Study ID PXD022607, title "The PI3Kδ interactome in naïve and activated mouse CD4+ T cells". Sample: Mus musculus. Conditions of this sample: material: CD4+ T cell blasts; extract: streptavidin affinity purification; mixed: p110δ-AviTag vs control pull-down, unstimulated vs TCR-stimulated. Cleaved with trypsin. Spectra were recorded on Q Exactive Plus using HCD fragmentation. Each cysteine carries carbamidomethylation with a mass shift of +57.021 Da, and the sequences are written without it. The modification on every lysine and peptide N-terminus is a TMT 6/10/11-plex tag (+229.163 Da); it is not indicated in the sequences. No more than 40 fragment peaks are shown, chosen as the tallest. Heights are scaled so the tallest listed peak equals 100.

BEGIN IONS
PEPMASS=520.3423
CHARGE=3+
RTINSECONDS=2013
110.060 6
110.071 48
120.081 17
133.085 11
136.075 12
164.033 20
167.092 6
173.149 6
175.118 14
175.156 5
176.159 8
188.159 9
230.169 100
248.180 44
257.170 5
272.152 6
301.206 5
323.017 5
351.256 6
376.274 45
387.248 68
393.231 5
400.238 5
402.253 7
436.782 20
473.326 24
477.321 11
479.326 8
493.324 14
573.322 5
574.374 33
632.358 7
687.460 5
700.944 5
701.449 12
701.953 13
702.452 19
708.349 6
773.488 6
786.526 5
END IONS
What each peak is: {"y1 +K": 376.274, "y2 +T": 477.321, "y3 +P": 574.374, "y4 +L": 687.460, "y5 +V": 786.526, "b1 +A": 301.206, "b3 +KD": 773.488, "b3²⁺": 387.248, "b4²⁺ +V": 436.782, "b5²⁺ +L": 493.324, "cleaved tag": 230.169}
Interpretation: AKDVLPTK
Match probability: 99%
Formula: C63[13C]12H130N13[15N]3O18 | Calculated mass: 1558.0063 Da | Precursor mass error: -0.8 ppm | Intensity explained: 48% | Protein match: FH1/FH2 domain-containing protein 1 (Fhod1, Q6P9Q4) | Residues: 707-714 | Precursor neutral mass: 1558.005 Da | Order not shown by the fragments: K2-D3